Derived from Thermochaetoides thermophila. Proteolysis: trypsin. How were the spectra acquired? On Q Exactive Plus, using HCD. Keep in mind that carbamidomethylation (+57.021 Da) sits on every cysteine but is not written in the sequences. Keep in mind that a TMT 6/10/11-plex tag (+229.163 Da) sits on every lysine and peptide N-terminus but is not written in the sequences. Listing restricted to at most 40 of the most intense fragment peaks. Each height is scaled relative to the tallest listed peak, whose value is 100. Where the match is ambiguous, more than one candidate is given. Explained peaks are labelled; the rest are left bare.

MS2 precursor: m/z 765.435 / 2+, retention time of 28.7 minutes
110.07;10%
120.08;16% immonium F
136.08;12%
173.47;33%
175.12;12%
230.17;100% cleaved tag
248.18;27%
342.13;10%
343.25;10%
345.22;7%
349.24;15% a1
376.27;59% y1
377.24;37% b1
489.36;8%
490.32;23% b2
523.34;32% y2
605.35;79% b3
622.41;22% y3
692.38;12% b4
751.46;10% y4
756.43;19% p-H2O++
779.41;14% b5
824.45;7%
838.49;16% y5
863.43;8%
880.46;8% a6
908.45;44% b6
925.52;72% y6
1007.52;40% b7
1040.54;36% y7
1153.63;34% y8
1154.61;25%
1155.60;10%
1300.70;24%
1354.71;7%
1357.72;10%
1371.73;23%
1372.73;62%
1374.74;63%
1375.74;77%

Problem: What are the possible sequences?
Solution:
1. FLDSSEVFK 99%

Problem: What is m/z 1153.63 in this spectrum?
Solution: You are looking at y8 at m/z 1153.63, which corresponds to the last 8 residues (LDSSEVFK), charge 1+.

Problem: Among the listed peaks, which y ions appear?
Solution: y1, y2, y3, y4, y5, y6, y7 and y8.

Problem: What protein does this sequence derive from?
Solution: Uncharacterized protein (CTHT_0009480, G0S0C0, Chaetomium thermophilum), residues 146 to 154.

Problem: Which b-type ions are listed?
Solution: b1, b2, b3, b4, b5, b6 and b7.